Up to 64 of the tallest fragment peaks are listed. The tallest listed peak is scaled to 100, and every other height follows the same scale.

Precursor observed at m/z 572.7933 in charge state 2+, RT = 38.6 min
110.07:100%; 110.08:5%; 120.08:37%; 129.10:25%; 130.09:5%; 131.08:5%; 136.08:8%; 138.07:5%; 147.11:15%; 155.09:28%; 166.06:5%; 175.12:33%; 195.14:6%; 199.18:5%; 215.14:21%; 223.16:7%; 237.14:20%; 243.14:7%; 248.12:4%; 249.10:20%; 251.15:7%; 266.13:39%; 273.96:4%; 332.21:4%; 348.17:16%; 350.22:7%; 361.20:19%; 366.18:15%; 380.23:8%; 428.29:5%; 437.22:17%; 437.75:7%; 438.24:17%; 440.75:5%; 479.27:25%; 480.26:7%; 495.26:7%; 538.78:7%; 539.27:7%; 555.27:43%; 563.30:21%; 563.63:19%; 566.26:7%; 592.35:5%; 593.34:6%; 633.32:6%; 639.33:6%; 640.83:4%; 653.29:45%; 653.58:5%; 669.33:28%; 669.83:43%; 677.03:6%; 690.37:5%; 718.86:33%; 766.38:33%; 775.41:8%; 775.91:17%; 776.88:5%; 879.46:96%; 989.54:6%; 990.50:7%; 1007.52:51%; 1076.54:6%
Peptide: HQLLSEFDR (99%)
Modified residues: none | Calculated mass: 1143.5673 Da | Explained intensity: 47% | Bond coverage: 7 of 8 | Species: Homo sapiens
Marked peaks:
  175.12 y1
  437.22 y3
  566.26 y4
  653.29 y5
  766.38 y6
  879.46 y7
  1007.52 y8
  266.13 b2
  990.50 y8-NH3
  495.26 y8-H2O²⁺
  248.12 b2-H2O
  249.10 b2-NH3
  361.20 b3-H2O
  110.07 imm(H)
  120.08 imm(F)

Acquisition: The origin of the sample is Homo sapiens. Tandem mass spectra were obtained by HCD.